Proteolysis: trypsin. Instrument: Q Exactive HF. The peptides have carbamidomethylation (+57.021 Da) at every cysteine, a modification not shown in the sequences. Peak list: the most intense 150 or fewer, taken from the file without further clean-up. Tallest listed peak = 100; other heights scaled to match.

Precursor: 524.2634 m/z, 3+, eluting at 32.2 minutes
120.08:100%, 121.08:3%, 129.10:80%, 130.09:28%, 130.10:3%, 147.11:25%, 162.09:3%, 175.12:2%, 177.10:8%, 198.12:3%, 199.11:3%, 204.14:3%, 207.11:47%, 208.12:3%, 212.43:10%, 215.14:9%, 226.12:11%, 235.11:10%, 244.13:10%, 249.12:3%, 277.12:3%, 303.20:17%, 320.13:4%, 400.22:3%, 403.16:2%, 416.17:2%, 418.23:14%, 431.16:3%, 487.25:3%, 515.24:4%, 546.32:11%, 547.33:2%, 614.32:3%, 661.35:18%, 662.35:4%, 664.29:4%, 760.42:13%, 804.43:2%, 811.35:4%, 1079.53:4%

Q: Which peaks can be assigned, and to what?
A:
imm F	120.08
y1-18	129.10
int(SF-28)	207.11
y1-17	130.09
y1	147.11
y6	661.35
y3	303.20
y4	418.23
y7	760.42
y5	546.32
int(DK)	244.13
int(SF)	235.11
y6 13C	662.35
b6	664.29
b7	811.35
int(DGF)	320.13
y10	1079.53
b2-18	198.12
y1-18 13C	130.10
imm F 13C	121.08
b2-17	199.11
int(FE)	277.12
int(SF-28) 13C	208.12
int(FE-28)	249.12
y5 13C	547.33

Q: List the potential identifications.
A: KSFEDGFVDKDGVK [confident]

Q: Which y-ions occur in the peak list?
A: y1, y3, y4, y5, y6, y7 and y10.